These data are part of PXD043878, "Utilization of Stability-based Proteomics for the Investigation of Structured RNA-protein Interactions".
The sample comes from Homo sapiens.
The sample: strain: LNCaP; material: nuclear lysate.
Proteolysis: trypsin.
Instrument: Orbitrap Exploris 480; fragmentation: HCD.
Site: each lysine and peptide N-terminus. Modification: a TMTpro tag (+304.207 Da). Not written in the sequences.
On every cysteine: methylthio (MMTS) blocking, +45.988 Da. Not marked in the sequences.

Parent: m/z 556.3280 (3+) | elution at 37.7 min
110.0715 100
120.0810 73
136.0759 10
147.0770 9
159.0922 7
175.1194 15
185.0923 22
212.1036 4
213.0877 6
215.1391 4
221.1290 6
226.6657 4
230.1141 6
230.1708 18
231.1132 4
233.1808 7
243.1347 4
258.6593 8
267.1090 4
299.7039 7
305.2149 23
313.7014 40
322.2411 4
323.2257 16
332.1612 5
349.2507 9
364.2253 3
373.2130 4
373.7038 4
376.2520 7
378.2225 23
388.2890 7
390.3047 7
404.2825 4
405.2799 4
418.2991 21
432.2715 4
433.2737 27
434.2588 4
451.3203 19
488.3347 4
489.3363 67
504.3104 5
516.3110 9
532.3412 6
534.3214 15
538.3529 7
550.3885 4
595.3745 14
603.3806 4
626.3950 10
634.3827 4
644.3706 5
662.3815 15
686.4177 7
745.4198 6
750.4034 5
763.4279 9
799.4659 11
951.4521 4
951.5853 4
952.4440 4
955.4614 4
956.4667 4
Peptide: LAHEIGFGSK, 99%
Formula: C64[13C]14H125N15[15N]4O20
Calculated mass: 1665.9699 Da
Precursor error: -4.7 ppm
Intensity explained: 55%
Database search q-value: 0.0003
Species: Homo sapiens
Ions assigned:
110.0715 100 imm H
120.0810 73 imm F
136.0759 10 ?
147.0770 9 ?
159.0922 7 ?
175.1194 15 ?
185.0923 22 ?
212.1036 4 ?
213.0877 6 ?
215.1391 4 internal EI-CO
221.1290 6 ?
226.6657 4 ?
230.1141 6 ?
230.1708 18 ?
231.1132 4 ?
233.1808 7 ?
243.1347 4 internal EI
258.6593 8 ?
267.1090 4 internal HE
299.7039 7 ?
305.2149 23 tag ion
313.7014 40 b3²⁺
322.2411 4 ?
323.2257 16 ?
332.1612 5 ?
349.2507 9 ?
364.2253 3 ?
373.2130 4 ?
373.7038 4 ?
376.2520 7 ?
378.2225 23 b4²⁺
388.2890 7 ?
390.3047 7 a1
404.2825 4 ?
405.2799 4 ?
418.2991 21 b1
432.2715 4 ?
433.2737 27 ?
434.2588 4 ?
451.3203 19 y1
488.3347 4 ?
489.3363 67 b2
504.3104 5 ?
516.3110 9 ?
532.3412 6 ?
534.3214 15 ?
538.3529 7 y2
550.3885 4 ?
595.3745 14 y3
603.3806 4 ?
626.3950 10 b3
634.3827 4 ?
644.3706 5 ?
662.3815 15 ?
686.4177 7 ?
745.4198 6 ?
750.4034 5 ?
763.4279 9 ?
799.4659 11 y5
951.4521 4 ?
951.5853 4 ?
952.4440 4 ?
955.4614 4 ?
956.4667 4 ?